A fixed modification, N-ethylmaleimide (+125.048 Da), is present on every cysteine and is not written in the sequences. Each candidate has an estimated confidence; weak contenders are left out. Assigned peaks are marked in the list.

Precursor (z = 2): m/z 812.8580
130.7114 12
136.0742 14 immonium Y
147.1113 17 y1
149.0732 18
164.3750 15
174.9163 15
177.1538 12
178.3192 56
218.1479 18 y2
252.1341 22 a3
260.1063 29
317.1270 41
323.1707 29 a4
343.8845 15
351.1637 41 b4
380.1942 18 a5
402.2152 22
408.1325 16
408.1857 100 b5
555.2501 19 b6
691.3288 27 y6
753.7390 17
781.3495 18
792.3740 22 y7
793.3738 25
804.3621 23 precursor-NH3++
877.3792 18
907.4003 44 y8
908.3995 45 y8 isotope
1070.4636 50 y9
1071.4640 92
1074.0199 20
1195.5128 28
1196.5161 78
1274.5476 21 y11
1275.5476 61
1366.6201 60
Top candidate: [Gln->pyro-Glu]-QPAAGFYDTSEEQAK, 99%
Mass error: -2.4 ppm
Share of listed intensity explained: 43%
Backbone bonds with an ion: 8 of 14
Residues whose order the peaks leave open: Q1-A4, S10-Q13

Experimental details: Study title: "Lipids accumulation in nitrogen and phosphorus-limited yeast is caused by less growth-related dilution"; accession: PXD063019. Organisms in this study: Yarrowia lipolytica and Rhodotorula toruloides. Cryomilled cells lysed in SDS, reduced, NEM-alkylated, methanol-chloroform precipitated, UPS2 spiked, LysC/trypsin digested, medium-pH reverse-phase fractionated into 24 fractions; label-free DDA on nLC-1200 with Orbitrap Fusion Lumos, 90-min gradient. The proteins had been digested by trypsin. Method used for fragmentation: HCD.